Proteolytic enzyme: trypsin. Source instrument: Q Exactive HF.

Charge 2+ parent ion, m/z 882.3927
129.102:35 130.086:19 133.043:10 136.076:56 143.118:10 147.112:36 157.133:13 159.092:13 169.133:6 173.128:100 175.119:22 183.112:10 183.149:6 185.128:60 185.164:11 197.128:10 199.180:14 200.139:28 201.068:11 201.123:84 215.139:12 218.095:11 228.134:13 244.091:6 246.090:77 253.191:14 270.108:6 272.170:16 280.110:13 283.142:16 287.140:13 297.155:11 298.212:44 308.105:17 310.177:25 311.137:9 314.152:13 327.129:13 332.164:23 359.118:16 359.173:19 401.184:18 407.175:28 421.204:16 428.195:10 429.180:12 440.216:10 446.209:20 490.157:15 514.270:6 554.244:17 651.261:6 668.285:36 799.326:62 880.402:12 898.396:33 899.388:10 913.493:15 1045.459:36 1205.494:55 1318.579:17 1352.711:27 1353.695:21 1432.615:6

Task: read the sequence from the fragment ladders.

Precursor (2+) at m/z 882.3927: neutral mass 1762.771 Da.

y ladder from the C-terminus, baseline water + proton = 19.018:
y1 147.112: +128.094 = K
y2 310.177: +163.065 = Y
y4 554.244: +244.067 = a mass that would fit D + E
y5 668.285: +114.041 = N
y6 799.326: +131.041 = M
y7 898.396: +99.070 = V
y8 1045.459: +147.063 = F
y9 1205.494: +160.035 = C(+57.02)
y10 1318.579: +113.085 = L/I
y11 1432.615: +114.036 = N
Delta mass, final y ion to intact peptide (MH+): 331.16 = unidentified residues

b fragments, read from the N-terminus, starting with one proton (1.007):
b2 201.123: +200.116 = a mass that would fit L/I + S, or T + V
b3 332.164: +131.041 = M
b4 446.209: +114.045 = N

Putting the steps together: [200.116 Da]MNLC[+57.0215]FVMN[244.067 Da]YK. This is not a full sequence. I and L are not distinguished.

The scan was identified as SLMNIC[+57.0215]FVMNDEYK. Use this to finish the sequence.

SL accounts for the 200.116 gap (calc. 200.116).
DE accounts for the 244.067 gap (calc. 244.070).
Whole peptide: calculated 1762.773 Da, measured 1762.771.

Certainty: confident, 99%
Fragment annotation:
y1 147.112
y2 310.177
y4 554.244
y5 668.285
y6 799.326
y7 898.396
y8 1045.459
y9 1205.494
y10 1318.579
y11 1432.615
b2 201.123
b3 332.164
b4 446.209
y1-H2O 129.102
y1-NH3 130.086
y3-H2O 421.204
y5-NH3 651.261
b2-H2O 183.112
b3-H2O 314.152
b4-H2O 428.195
b4-NH3 429.180
a2 173.128
internal NI-CO 200.139
internal MN-CO 218.095
internal NI 228.134
internal MN 246.090
internal C[+57.0215]F-CO 280.110
internal C[+57.0215]F 308.105
internal NDE 359.118
internal LMN 359.173
internal C[+57.0215]FV 407.175
internal MNDE 490.157
immonium C(cam) 133.043
immonium Y 136.076